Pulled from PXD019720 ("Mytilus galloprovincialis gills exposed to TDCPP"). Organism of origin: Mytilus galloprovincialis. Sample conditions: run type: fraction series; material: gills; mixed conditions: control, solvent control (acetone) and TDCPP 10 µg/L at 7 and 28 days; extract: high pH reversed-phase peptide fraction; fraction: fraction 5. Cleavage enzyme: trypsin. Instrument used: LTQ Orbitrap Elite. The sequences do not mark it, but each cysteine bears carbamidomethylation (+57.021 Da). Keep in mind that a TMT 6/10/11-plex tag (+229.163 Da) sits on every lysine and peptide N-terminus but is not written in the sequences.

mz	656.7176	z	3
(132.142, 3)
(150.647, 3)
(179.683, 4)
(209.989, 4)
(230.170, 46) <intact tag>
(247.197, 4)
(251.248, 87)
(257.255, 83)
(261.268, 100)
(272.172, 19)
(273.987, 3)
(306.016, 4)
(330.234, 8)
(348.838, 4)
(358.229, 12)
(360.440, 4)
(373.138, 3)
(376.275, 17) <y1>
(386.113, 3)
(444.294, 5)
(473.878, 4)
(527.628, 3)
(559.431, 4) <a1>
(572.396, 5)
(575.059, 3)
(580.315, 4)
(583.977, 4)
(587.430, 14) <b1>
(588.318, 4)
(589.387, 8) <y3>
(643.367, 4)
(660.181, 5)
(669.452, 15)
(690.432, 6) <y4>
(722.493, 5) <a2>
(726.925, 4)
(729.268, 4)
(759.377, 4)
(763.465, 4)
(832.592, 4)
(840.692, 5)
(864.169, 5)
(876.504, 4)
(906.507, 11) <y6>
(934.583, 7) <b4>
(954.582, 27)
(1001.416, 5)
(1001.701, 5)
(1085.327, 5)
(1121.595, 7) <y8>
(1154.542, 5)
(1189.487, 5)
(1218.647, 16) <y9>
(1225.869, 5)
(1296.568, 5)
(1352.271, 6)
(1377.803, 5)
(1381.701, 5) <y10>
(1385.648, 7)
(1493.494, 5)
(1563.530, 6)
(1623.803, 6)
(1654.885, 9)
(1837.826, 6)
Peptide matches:
1. KYPSQSETNVK 0.90
Modified residues: only the fixed ones | Molecular formula: C79[13C]12H149N18[15N]3O26 | Calculated mass: 1967.1296 Da | Precursor error: +0.7 ppm | Protein match: Uncharacterized protein (MGAL_10B051487, A0A8B6H1F0) | Protein positions: 230-240 | Protein's organism: Mytilus galloprovincialis | Measured neutral mass: 1967.131 Da